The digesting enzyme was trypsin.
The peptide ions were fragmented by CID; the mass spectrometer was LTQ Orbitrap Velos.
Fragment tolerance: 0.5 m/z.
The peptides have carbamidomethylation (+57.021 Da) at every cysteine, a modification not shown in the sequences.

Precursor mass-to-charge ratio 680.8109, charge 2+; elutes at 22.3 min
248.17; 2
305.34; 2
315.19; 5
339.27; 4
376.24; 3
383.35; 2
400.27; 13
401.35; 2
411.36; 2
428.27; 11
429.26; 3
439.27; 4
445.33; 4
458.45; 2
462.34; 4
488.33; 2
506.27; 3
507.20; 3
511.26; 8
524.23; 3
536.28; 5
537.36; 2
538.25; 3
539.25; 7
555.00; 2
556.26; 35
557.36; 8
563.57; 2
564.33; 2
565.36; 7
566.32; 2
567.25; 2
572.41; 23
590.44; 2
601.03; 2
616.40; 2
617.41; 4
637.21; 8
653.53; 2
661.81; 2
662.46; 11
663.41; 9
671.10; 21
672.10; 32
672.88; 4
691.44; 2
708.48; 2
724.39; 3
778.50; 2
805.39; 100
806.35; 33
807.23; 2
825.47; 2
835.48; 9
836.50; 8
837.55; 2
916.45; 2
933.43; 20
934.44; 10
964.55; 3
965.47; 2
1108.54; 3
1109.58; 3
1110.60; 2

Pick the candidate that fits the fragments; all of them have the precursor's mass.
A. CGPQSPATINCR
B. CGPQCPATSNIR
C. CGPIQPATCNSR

CGPIQPATCNSR, choice C. In terms of matched b and y ions, the counts are 5 for A, 6 for B and 15 for C.

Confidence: 0.99
Peak labels: b3+ 315.19, y3+ 376.24, a4+ 400.27, b4+ 428.27, b4+ iso1 429.26, y4+ 536.28, y4+ iso1 537.36, b5-H2O+ 538.25, b5-NH3+ 539.25, b5+ 556.26, b5+ iso1 557.36, y10++ 572.41, y5+ 637.21, precursor-H2O++ 672.10, b7+ 724.39, y7+ 805.39, y7+ iso1 806.35, y8-NH3+ 916.45, y8+ 933.43, y8+ iso1 934.44